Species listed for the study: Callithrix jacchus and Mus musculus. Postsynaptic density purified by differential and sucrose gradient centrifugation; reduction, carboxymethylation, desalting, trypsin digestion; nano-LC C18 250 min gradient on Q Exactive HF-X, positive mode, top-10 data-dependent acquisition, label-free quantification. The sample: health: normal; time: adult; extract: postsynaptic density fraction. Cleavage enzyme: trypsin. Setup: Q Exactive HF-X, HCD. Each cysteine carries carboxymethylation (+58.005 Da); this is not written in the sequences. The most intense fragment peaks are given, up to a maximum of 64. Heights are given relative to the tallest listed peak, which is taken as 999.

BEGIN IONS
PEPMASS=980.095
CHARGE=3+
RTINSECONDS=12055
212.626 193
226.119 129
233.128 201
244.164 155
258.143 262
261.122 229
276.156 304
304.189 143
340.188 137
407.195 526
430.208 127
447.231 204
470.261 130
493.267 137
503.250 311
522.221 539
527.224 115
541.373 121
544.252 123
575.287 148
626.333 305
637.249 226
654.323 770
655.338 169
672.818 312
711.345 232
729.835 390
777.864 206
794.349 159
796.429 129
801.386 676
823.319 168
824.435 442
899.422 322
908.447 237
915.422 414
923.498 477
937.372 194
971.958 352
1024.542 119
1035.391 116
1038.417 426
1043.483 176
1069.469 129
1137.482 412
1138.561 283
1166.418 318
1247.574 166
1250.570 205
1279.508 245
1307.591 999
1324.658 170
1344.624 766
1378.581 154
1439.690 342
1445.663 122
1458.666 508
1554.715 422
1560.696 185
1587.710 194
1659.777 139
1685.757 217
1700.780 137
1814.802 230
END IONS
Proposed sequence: SSQHSLCSM(+15.99)MIVDTPGFQNPEQGGSAR
Match probability: 95%
Other candidates: SSQHSLCSMM(+15.99)IVDTPGFQNPEQGGSAR (5%)
Modified residues: oxidation on M9 | Elemental formula: C119H188N36O45S3 | Monoisotopic mass: 2937.2691 Da | Matched intensity: 26% | Cleavages seen: 13 of 26 | Source protein: Unconventional myosin-XVIIIa (MYO18A, A0A8I3VVV6) | Organism: Callithrix jacchus
Annotated peaks for the leading candidate:
* 1344.62 = y13+
* 801.39 = y8+
* 915.42 = y9+
* 1166.42 = b10+
* 672.82 = y13++
* 1279.51 = b11+
* 447.23 = y5+
* 1560.70 = y15+
* 1043.48 = y10+
* 1247.57 = y12+
* 1378.58 = b12+
* 575.29 = y6+
* 1659.78 = y16+
* 1069.47 = b19++
* 430.21 = y5-NH3+
* 544.25 = internal PGFQN
* 1445.66 = y14+
* 1035.39 = b9+
* 527.22 = b5+
Likely interfering peptide: YPIEHGIITNWDDMEK (2+, m/z 980.96): b2+ 261.12, y2+ 276.16, y3+ 407.20, b4+ 503.25, y4+ 522.22, y5+ 637.25, b8+ 923.50, y7+ 937.37, b9+ 1024.54, y8+ 1038.42, b11+ 1324.66, b12+ 1439.69, y12+ 1458.67, b13+ 1554.72, y13+ 1587.71, b14+ 1685.76, b15+ 1814.80